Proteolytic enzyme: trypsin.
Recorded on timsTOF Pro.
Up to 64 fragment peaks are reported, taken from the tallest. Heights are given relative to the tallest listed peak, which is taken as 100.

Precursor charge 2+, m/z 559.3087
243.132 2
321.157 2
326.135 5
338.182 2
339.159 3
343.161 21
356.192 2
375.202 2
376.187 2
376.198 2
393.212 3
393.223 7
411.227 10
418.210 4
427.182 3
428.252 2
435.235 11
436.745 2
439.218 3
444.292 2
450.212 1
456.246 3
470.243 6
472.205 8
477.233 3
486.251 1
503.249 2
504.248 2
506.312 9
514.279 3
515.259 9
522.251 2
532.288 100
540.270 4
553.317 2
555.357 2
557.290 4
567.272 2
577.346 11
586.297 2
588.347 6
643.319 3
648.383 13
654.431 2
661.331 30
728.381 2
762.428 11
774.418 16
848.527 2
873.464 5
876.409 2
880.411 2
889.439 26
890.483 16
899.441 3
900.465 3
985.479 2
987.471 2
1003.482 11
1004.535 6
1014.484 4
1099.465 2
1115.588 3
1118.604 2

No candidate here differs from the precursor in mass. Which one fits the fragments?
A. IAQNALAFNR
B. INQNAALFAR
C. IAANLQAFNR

Selected: B, INQNAALFAR. b and y ions matched to peaks: 1 for A, 9 for B and 1 for C.

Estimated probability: 0.99
Fragment assignments: b3-H2O at 338.182, b3 at 356.192, y3-NH3 at 376.198, y3 at 393.223, b4 at 470.243, y4 at 506.312, y5 at 577.346, y6 at 648.383, y7 at 762.428, y8-NH3 at 873.464, y8 at 890.483, y9 at 1004.535
Another precursor seems to contribute: LNDLEPPYR (2+, m/z 558.79): b3 at 343.161, y3 at 435.235, b4 at 456.246, y4 at 532.288, y5 at 661.331, y6 at 774.418, y7 at 889.439, y8 at 1003.482